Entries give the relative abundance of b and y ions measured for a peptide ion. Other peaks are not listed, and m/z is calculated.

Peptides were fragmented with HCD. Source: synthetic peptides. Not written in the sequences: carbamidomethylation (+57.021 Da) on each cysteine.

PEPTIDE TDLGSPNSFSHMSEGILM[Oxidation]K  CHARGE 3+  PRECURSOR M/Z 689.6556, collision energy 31
BEGIN PEAKS
m=147.113 h=3201 y1,
m=217.082 h=10000 b2,
m=294.148 h=3201 y2,
m=330.166 h=1700 b3,
m=387.187 h=600 b4,
m=397.210 h=300 y7++,
m=407.232 h=2400 y3,
m=474.219 h=700 b5,
m=531.260 h=400 y9++,
m=572.257 h=400 b11++,
m=577.338 h=1400 y5,
m=648.310 h=400 y11++,
m=691.826 h=700 y12++,
m=706.380 h=500 y6,
m=748.847 h=500 y13++,
m=793.412 h=1700 y7,
m=797.374 h=6802 y14++,
m=840.890 h=1500 y15++,
m=869.400 h=3899 y16++,
m=924.453 h=1300 y8,
m=925.942 h=1200 y17++,
m=983.456 h=400 y18++,
m=1061.512 h=1000 y9,
m=1143.506 h=300 b11,
m=1148.544 h=1200 y10,
m=1274.547 h=300 b12,
m=1295.612 h=400 y11
END PEAKS

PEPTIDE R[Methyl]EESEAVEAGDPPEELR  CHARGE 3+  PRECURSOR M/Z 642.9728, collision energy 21
BEGIN PEAKS
m=175.119 h=200 y1,
m=288.203 h=200 y2,
m=358.664 h=800 b6++,
m=370.701 h=9302 y6++,
m=408.198 h=3301 b7++,
m=417.246 h=200 y3,
m=428.214 h=800 y7++,
m=456.725 h=100 y8++,
m=472.720 h=7300 b8++,
m=492.243 h=1400 y9++,
m=508.238 h=3799 b9++,
m=536.749 h=1700 b10++,
m=556.765 h=900 y10++,
m=594.262 h=1400 b11++,
m=606.299 h=300 y11++,
m=643.341 h=4299 y5,
m=645.284 h=600 b5,
m=716.321 h=3501 b6,
m=740.394 h=10000 y6,
m=815.389 h=4700 b7,
m=855.421 h=2000 y7,
m=912.442 h=4199 y8,
m=944.432 h=2600 b8,
m=983.479 h=1500 y9,
m=1015.469 h=200 b9,
m=1072.491 h=400 b10,
m=1112.522 h=900 y10,
m=1187.517 h=2900 b11
END PEAKS

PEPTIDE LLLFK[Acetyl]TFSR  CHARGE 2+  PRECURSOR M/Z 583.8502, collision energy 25
BEGIN PEAKS
m=175.119 h=400 y1,
m=227.175 h=8101 b2,
m=262.151 h=800 y2,
m=340.259 h=2500 b3,
m=340.690 h=200 y5++,
m=409.219 h=800 y3,
m=414.224 h=1300 y6++,
m=470.766 h=9702 y7++,
m=487.328 h=400 b4,
m=510.267 h=2900 y4,
m=527.308 h=1200 y8++,
m=657.433 h=500 b5,
m=680.373 h=4199 y5,
m=758.481 h=200 b6,
m=827.441 h=7998 y6,
m=905.549 h=100 b7,
m=940.525 h=10000 y7,
m=1053.609 h=700 y8
END PEAKS